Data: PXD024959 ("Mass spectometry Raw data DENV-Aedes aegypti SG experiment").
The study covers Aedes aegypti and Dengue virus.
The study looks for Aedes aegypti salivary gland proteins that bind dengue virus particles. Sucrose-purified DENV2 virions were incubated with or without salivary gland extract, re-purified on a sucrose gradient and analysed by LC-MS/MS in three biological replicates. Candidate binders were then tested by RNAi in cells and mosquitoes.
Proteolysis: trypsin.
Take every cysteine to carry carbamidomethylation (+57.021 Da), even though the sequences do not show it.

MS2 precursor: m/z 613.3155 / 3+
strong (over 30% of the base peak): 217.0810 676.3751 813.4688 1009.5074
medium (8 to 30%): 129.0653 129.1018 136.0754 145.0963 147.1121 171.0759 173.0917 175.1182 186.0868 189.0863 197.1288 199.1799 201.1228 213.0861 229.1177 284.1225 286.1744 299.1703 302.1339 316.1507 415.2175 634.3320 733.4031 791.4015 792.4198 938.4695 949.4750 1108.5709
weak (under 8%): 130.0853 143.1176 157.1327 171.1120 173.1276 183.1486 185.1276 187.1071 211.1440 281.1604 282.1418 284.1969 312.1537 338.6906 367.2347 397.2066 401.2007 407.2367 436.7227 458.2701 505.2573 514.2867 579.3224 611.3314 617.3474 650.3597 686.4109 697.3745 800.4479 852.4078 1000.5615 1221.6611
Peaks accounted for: 143.1176 is VA-CO internal, 145.0963 is TA-CO internal, 157.1327 is AL-CO internal, 171.1120 is VA internal, 173.0917 is TA internal, 175.1182 is y1, 185.1276 is AL internal, 189.0863 is a2, 201.1228 is VE-CO internal, 213.0861 is DP internal, 217.0810 is b2, 229.1177 is VE internal, 281.1604 is y4-H2O++, 284.1225 is ETA-H2O internal, 284.1969 is ALV internal, 286.1744 is TAL internal, 302.1339 is ETA internal, 316.1507 is b3, 338.6906 is y5++, 401.2007 is VETA internal, 415.2175 is ETAL internal, 505.2573 is y8++, 579.3224 is y4, 611.3314 is y10++, 676.3751 is y5, 697.3745 is y12++, 791.4015 is y6, 938.4695 is y7, 1009.5074 is y8, 1108.5709 is y9, 1221.6611 is y10
Proposed peptides:
1) TDVETALVAFDPFKER (prob. 99%)
Mods: none | Calculated mass: 1836.9258 Da | Mass error: -0.6 ppm | Source protein: Putative amino acid transporter (5566143, A0A0P6J1D0) | Organism: Aedes aegypti | Measured neutral mass: 1836.925 Da | Order not fixed by the main ion series: T1-D2, T5-A6, F13-E15